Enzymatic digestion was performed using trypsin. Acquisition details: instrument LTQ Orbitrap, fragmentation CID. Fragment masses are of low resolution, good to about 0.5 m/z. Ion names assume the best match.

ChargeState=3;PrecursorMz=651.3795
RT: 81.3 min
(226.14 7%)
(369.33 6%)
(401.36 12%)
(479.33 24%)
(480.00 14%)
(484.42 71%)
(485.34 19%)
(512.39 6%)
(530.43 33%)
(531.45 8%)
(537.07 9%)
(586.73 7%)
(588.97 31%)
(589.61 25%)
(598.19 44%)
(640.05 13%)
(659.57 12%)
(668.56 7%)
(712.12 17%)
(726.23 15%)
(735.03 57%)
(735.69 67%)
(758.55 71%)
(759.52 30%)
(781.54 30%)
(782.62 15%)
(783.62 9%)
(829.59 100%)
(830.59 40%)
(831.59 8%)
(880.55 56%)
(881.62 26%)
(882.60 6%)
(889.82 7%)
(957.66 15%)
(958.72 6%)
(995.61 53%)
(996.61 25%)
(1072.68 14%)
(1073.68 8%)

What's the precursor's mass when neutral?
First m/z − 1.00728, then × 3: 1951.117 Da.

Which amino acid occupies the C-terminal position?
The residue is arginine (R).

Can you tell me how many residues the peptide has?
Peptide length = 17 residues.

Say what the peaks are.
401.36,y3 +ILR
530.43,y4 +E
659.57,y5 +E
758.55,y6 +V
829.59,y7 +A
957.66,y8 +K
479.33,y8²⁺
1072.68,y9 +D
537.07,y9²⁺
586.73,y10²⁺ +V
735.03,y13²⁺ +PSL
369.33,b3 +LVR
484.42,b4 +D
668.56,b6 +PS
781.54,b7 +L
995.61,b9 +VD
598.19,b11²⁺ +KA
712.12,b13²⁺ +VE
889.82,b16²⁺ +EIL
512.39,y4-H2O
726.23,y13-H2O²⁺
588.97,b11-H2O²⁺
880.55,b8 or b16-H2O²⁺
485.34,b4 M+1
531.45,y4 M+1
759.52,y6 M+1
782.62,b7 M+1
830.59,y7 M+1
958.72,y8 M+1
996.61,b9 M+1
1073.68,y9 M+1

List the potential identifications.
LVRDPSLVDKAVEEILR (very strong, 99%)

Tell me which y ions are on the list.
y3, y4, y5, y6, y7, y8, y9, y10 and y13.

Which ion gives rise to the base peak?
mz=829.59; ion=y7; description=the last 7 residues (AVEEILR), charge 1+

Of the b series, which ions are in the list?
b3, b4, b6, b7, b9, b11, b13 and b16.

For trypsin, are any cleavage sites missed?
The enzyme failed to cut after R3 and K10, giving a count of 2.